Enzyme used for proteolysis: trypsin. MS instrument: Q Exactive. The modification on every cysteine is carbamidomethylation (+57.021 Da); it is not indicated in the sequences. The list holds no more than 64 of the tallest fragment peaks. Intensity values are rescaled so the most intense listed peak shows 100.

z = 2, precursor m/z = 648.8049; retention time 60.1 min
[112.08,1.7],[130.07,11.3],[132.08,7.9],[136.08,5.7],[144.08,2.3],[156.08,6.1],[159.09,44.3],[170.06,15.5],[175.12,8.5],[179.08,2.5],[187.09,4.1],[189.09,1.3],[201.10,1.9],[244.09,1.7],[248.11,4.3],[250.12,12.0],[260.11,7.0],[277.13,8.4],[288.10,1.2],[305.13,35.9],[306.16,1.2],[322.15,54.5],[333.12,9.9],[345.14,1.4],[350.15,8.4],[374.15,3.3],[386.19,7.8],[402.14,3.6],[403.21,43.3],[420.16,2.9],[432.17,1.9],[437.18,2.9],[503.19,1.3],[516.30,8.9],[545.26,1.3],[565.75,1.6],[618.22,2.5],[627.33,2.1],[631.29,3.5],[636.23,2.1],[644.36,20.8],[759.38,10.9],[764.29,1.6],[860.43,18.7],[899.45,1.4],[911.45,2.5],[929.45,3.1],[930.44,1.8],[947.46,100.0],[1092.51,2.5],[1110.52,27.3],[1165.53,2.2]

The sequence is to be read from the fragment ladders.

Neutral mass 1295.595 Da (precursor m/z 648.8049, 2+).

y ladder, starting at 19.018 for water plus a proton, read from the C-terminus:
y1 175.12: +156.10 = R
y2 306.16: +131.04 = M
y3 403.21: +97.05 = P
y4 516.30: +113.09 = L/I
y5 644.36: +128.06 = Q
y6 759.38: +115.02 = D
y7 860.43: +101.05 = T
y8 947.46: +87.03 = S
y9 1110.52: +163.06 = Y
Between the last y ion and the whole peptide (MH+): 186.08 = W

b ions in order from the N-terminus, measured from a proton (1.007):
b2 350.15: +349.14 = a gap (could be W + Y, in either order)
b3 437.18: +87.03 = S

The peptide WYSTDQIPMR is the match, with a theoretical mass of 1295.597 Da. The ladders do not distinguish L from I.

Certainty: high, 99%
Interpreted peaks: 136.08 (Imm-Y), 159.09 (Imm-W), 175.12 (y1), 189.09 (int ST), 244.09 (int DQ), 306.16 (y2), 322.15 (a2), 345.14 (int TDQ), 350.15 (b2), 386.19 (y3-NH3), 403.21 (y3), 432.17 (int STDQ), 437.18 (b3), 516.30 (y4), 627.33 (y5-NH3), 644.36 (y5), 759.38 (y6), 764.29 (b6-NH3), 860.43 (y7), 929.45 (y8-H2O), 930.44 (y8-NH3), 947.46 (y8), 1092.51 (y9-H2O), 1110.52 (y9)